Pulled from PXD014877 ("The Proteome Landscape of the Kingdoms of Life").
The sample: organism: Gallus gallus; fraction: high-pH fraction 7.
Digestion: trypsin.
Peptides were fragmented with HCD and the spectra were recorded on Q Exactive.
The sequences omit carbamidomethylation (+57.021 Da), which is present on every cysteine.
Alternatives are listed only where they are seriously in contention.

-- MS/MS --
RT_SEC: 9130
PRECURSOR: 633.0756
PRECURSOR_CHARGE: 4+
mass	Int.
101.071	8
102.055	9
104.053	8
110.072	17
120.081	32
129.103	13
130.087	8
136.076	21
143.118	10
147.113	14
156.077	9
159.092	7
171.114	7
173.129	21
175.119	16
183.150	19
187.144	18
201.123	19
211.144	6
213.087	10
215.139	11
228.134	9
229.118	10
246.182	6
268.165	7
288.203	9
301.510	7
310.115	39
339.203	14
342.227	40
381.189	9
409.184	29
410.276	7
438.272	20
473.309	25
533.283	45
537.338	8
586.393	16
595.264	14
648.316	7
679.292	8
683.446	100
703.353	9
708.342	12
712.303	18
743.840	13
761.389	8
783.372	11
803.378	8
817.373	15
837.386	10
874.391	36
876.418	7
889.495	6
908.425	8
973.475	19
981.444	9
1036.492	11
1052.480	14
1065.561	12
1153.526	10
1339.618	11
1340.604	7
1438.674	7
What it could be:
#1 GDHVWLEAQPHSEFNVPIGAVVK (0.99)
Mods: none
Matched intensity: 67%
Bond coverage: 16 of 22
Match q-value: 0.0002
Species: Gallus gallus
Precursor neutral mass: 2528.273 Da
Residues the ladder does not order: G1-H3, P10-E13, G19-A20
Peak annotations: Q immonium at 101.07, E immonium at 102.06, H immonium at 110.07, F immonium at 120.08, y_1-H2O+ at 129.10, y_1-NH3+ at 130.09, IG-CO internal at 143.12, y_1+ at 147.11, W immonium at 159.09, IG internal at 171.11, y_3++ at 173.13, PI-CO internal at 183.15, PI internal at 211.14, GAV internal at 228.13, y_2+ at 246.18, PIG internal at 268.17, b_3+ at 310.12, PIGA internal at 339.20, y_7++ at 342.23, a_4+ at 381.19, b_4+ at 409.18, PIGAV internal at 438.27, y_5+ at 473.31, PIGAVV internal at 537.34, y_6+ at 586.39, b_5+ at 595.26, y_7+ at 683.45, b_6+ at 708.34, PHSEFN internal at 712.30, b_13++ at 743.84, b_14++ at 817.37, b_7+ at 837.39, b_15++ at 874.39, b_8+ at 908.43, b_9+ at 1036.49, b_12-H2O+ at 1339.62, b_12-NH3+ at 1340.60